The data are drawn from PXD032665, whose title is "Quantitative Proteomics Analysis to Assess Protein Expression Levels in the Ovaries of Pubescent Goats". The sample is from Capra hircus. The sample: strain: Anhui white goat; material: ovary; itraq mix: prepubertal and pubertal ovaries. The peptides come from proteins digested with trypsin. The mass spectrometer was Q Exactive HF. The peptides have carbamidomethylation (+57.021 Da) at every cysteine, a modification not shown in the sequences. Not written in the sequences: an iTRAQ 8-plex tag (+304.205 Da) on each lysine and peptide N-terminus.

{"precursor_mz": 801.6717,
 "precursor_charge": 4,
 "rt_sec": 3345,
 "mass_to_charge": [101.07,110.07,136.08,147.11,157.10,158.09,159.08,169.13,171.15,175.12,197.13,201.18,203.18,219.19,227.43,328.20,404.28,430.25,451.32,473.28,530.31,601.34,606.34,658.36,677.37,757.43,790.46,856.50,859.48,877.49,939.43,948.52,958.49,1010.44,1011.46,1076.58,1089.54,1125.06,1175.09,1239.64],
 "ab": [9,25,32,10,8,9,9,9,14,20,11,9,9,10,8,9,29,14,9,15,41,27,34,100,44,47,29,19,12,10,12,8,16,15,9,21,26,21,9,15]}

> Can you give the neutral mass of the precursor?
Mass (neutral) 3202.658 Da, computed as (m/z − 1.00728) × 4.

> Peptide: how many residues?
29 amino acid residues.

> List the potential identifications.
VSDAISAQYPVVDHEFDAVVVGAGGAGLR 0.99

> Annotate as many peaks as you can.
{"Q immonium": 101.07, "H immonium": 110.07, "Y immonium": 136.08, "VG internal": 157.10, "y1-NH3": 158.09, "SA internal": 159.08, "PV-CO internal": 169.13, "y1": 175.12, "PV internal": 197.13, "y3-NH3": 328.20, "b1": 404.28, "y5": 473.28, "y6": 530.31, "y7": 601.34, "b3": 606.34, "y8": 658.36, "b4": 677.37, "y9": 757.43, "b5": 790.46, "y10": 856.50, "b6-H2O": 859.48, "b6": 877.49, "b7": 948.52, "b15^2": 958.49, "b8": 1076.58, "b17^2": 1089.54, "b18^2": 1125.06, "b9": 1239.64}

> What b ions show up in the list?
b1, b3, b4, b5, b6, b7, b8, b9, b15, b17 and b18.

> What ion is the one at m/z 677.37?
Peak m/z 677.37 -> b4: the first 4 residues (VSDA), charge 1+.